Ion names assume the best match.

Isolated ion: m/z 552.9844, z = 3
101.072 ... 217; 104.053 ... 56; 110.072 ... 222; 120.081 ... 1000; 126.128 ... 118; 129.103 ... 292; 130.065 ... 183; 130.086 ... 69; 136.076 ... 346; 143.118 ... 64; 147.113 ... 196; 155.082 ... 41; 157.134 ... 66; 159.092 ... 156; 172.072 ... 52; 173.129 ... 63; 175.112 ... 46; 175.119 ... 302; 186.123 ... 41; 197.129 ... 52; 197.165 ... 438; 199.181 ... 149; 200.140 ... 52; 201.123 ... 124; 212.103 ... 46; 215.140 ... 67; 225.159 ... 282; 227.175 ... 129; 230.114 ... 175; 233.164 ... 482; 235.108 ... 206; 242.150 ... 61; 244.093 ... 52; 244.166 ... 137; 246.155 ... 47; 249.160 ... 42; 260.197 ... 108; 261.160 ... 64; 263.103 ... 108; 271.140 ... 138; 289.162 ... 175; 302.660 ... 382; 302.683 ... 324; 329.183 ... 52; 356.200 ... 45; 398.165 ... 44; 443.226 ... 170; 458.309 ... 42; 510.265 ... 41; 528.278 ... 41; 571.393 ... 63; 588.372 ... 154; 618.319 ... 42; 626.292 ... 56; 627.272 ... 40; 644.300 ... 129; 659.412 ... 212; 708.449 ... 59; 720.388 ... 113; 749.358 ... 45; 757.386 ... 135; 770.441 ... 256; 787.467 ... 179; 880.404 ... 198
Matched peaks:
147.113,y1+ +K
260.197,y2+ +L
588.372,y6+
659.412,y7+ +A
787.467,y8+ +Q
230.114,b2+ +TQ
443.226,b4+ +NV
644.300,b6+ +SN
757.386,b7+ +I
129.103,y1-H2O+
130.086,y1-NH3+
770.441,y8-NH3+
212.103,b2-H2O+
626.292,b6-H2O+
627.272,b6-NH3+
329.183,int(GGTI)
101.072,immonium Q
Candidates: {"TQNVSNIIQAGGTILK": 0.99}
Monoisotopic mass: 1655.9206 Da
Bond coverage: 9 of 15

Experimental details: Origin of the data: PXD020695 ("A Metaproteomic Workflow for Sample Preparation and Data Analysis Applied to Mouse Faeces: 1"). Conditions of this sample: organism: mouse gut metagenome; material: faeces. Digestion was done with trypsin. Setup: Q Exactive HF, HCD.